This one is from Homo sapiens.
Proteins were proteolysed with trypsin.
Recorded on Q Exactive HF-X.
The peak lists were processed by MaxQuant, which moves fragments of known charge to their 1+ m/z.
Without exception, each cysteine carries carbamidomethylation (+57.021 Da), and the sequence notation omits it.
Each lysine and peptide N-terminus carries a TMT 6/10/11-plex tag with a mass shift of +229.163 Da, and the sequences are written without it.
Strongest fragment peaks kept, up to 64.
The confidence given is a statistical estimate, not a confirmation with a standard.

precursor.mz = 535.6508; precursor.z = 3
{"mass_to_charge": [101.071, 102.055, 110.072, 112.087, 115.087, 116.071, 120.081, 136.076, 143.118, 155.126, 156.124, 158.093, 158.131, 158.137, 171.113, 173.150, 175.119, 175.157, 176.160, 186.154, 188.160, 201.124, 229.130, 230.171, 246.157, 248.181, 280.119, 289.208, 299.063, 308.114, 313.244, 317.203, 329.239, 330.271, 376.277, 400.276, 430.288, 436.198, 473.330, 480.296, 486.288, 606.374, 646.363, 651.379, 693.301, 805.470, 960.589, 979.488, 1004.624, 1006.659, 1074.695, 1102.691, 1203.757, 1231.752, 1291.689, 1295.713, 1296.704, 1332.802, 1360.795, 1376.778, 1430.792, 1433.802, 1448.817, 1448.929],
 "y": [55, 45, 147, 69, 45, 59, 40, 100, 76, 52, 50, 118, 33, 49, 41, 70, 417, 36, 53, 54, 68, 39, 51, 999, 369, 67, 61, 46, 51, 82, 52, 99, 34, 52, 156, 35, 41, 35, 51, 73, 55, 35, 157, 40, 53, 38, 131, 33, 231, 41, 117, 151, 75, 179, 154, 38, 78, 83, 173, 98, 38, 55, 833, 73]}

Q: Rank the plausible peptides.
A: SLTDKVQEAR (0.99)

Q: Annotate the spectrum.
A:
* 230.171 = cleaved tag
* 175.119 = y1+
* 246.157 = y2+
* 646.363 = b4+
* 1102.691 = b6+
* 158.093 = y1-NH3+
* 1074.695 = a6+
* 317.203 = b1+
* 480.296 = y6++
* 112.087 = immonium R-NH3
* 101.071 = immonium Q
* 229.130 = y2-NH3+
* 289.208 = a1+
* 102.055 = immonium E
* 430.288 = b2+

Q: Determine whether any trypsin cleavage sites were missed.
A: 1, after K5.

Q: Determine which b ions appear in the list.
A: b1, b2, b4 and b6.